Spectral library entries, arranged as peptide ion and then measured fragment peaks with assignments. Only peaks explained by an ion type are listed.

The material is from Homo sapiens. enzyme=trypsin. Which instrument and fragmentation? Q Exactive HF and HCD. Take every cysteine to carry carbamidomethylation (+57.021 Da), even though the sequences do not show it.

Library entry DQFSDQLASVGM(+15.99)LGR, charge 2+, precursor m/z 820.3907
120.081|0.50 = imm F, 216.098|0.11 = a2, 227.065|0.16 = b2-NH3
244.092|1.00 = b2, 391.160|0.11 = b3, 478.194|0.16 = b4
485.281|0.14 = y5-CH4SO, 549.280|0.33 = y5, 575.207|0.10 = b5-H2O
648.347|0.13 = y6, 671.383|0.32 = y7-CH4SO, 735.378|0.30 = y7
742.423|0.43 = y8-CH4SO, 806.419|0.74 = y8, 855.505|0.20 = y9-CH4SO
919.496|0.13 = y9, 1047.563|0.13 = y10, 1098.586|0.28 = y11-CH4SO
1185.622|0.24 = y12-CH4SO, 1249.604|0.18 = y12
Match probability: 99%

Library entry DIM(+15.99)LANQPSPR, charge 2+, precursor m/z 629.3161
175.118|0.37 = y1, 201.123|1.00 = a2, 229.117|0.35 = b2
233.129|0.24 = internal-IM(+15.99)-CO, 255.144|0.16 = y2-NH3, 261.126|0.18 = internal-IM(+15.99)
272.171|0.16 = y2, 376.152|0.61 = b3, 456.255|0.56 = y4
597.315|0.14 = prec-CH4SO++, 698.356|0.68 = y6, 769.393|0.77 = y7
882.481|0.66 = y8, 965.516|0.28 = y9-CH4SO
Match probability: 99%

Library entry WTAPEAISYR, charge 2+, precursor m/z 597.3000
136.076|0.08 = imm Y, 141.102|0.04 = internal-AP-CO, 159.091|0.60 = imm W
169.097|0.07 = internal-AP, 173.128|0.11 = internal-IS-CO, 175.119|0.11 = y1
199.107|0.08 = internal-PE-CO, 201.123|0.04 = internal-IS, 227.102|0.12 = internal-PE
260.139|0.11 = a2, 270.123|0.40 = b2-H2O, 288.133|0.12 = b2
298.139|0.15 = internal-APE, 338.181|0.03 = y2, 341.160|0.17 = b3-H2O
369.176|0.03 = internal-APEA, 409.213|0.03 = y7-H2O++, 411.224|0.04 = internal-PEAI
418.218|0.32 = y7++, 425.213|0.13 = y3, 453.737|0.02 = y8++
538.297|0.12 = y4, 609.334|0.37 = y5, 720.365|0.02 = y6-H2O
738.376|0.23 = y6, 817.420|0.03 = y7-H2O, 818.407|0.03 = y7-NH3
835.429|1.00 = y7, 888.456|0.03 = y8-H2O, 906.466|0.60 = y8
1007.513|0.31 = y9
Match probability: 99%